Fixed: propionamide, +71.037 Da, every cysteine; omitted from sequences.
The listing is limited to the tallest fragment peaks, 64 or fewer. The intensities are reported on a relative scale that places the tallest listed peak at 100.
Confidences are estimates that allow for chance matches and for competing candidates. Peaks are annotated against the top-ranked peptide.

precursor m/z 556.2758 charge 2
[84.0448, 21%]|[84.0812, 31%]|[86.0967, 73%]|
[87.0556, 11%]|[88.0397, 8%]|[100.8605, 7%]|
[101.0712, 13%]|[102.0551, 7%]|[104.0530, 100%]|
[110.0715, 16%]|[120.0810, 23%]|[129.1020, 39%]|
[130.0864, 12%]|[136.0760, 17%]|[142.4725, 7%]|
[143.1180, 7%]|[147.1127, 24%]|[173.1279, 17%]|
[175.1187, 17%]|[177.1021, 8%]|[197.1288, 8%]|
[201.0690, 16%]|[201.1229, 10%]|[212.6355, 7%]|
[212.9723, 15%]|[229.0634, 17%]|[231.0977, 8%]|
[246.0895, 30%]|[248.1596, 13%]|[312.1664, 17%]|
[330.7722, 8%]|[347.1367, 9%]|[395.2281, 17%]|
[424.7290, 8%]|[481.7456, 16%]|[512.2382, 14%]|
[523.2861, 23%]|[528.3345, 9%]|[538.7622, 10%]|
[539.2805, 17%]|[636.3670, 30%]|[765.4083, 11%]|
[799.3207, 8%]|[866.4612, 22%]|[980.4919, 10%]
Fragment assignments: 147.11 is y1 +K, 248.16 is y2 +T, 395.23 is y3 +F, 523.29 is y5 +GA, 636.37 is y6 +L, 765.41 is y7 +E, 866.46 is y8 +T, 980.49 is y9 +N, 246.09 is b2 +MN, 347.14 is b3 +T, 129.10 is y1-H2O, 130.09 is y1-NH3, 424.73 is y8-H2O++, 481.75 is y9-H2O++, 229.06 is b2-NH3, 231.10 is TE internal, 84.04 is immonium E-H2O, 84.08 is immonium K-NH3, 86.10 is immonium L/I, 87.06 is immonium N, 102.06 is immonium E, 104.05 is immonium M, 120.08 is immonium F
Call: MNTELGAFTK, probability 0.99
Modified residues: none
Formula: C48H78N12O16S
Monoisotopic mass: 1110.5379 Da
Explained intensity: 68%
Specificity: one end was not made by the enzyme

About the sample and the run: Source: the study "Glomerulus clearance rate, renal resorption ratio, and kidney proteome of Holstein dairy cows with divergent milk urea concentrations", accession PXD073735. Material from Bos taurus was analysed. Recorded for this sample: strain: German Holstein; material: kidney cortex and medulla; medium: total mixed ration, 15% crude protein. Protease used: trypsin. Source instrument: Q Exactive HF.